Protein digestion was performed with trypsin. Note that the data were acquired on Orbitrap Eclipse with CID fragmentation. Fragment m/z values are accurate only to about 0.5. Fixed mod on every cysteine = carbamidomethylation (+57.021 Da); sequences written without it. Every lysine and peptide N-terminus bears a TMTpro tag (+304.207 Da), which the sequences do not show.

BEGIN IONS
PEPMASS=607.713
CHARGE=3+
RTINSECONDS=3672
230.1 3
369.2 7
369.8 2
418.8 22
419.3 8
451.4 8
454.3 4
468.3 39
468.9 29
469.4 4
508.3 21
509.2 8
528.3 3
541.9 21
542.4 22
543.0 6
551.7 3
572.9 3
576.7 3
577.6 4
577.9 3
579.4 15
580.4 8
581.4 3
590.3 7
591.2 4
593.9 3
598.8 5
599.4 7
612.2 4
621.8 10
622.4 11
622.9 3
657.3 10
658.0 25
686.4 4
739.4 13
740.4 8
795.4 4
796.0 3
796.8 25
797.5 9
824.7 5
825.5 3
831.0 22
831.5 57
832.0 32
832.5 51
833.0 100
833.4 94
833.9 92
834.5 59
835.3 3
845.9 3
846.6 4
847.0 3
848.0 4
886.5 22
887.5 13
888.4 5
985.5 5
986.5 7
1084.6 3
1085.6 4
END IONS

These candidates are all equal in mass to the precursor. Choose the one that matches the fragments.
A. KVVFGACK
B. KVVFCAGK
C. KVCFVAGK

The answer is KVVFCAGK, option B. Matching the b and y ions to the spectrum gives 12 for A, 16 for B and 12 for C.

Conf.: almost certain, 99%
Identified fragments: [(451.4, "y1"), (508.3, "y2"), (579.4, "y3"), (739.4, "y4"), (886.5, "y5"), (985.5, "y6"), (1084.6, "y7"), (418.8, "b2^2+"), (468.3, "b3^2+"), (541.9, "b4^2+"), (622.4, "b5^2+"), (657.3, "b6^2+"), (509.2, "y2 isotope"), (740.4, "y4 isotope"), (887.5, "y5 isotope")]